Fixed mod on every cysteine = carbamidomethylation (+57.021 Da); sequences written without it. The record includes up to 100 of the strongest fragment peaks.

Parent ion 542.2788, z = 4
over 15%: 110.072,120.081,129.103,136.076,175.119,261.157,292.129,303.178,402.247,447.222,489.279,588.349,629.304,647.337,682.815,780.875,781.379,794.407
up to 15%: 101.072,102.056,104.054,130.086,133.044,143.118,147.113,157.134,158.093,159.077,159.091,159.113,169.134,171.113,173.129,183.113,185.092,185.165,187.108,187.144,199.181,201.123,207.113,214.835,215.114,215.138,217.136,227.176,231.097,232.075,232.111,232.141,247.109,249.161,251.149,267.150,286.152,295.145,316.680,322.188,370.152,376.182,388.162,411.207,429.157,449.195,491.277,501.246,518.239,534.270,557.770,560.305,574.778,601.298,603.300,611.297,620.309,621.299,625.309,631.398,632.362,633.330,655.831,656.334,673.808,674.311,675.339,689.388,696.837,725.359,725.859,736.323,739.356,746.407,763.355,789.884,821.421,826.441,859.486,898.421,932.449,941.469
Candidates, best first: {"YSHLQPGDHLTDITVSVAGR": "99%"}
Modifications: none
Chemical formula: C94H148N28O31
Calculated monoisotopic mass: 2165.0865 Da
Mass error: -0.2 ppm
Share of listed intensity explained: 39%
Bond coverage: 14 of 19
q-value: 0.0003
Measured neutral mass: 2165.086 Da
Ions assigned:
y5 489.279
b12²⁺ 682.815
y3 303.178
b5 629.304
y6 588.349
Y immonium 136.076
H immonium 110.072
b14-H2O²⁺ 13C 781.379
y4 402.247
y1 175.119
b14-H2O²⁺ 780.875
b3 388.162
b13²⁺ 739.356
b4 501.246
Q immonium 101.072
y2 232.141
b9²⁺ 518.239
y1-NH3 158.093
y3-NH3 286.152
b10²⁺ 574.778
b3-H2O 370.152
y2-NH3 215.114
int(PGDHLT) 621.299
b5-H2O 611.297
b14²⁺ 789.884
b11²⁺ 625.309
b12-H2O²⁺ 673.808

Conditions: Recorded for this sample: organism: Gallus gallus; fraction: high-pH fraction 7. Enzyme: trypsin. For these measurements the instrument was Q Exactive and fragmentation was done by HCD.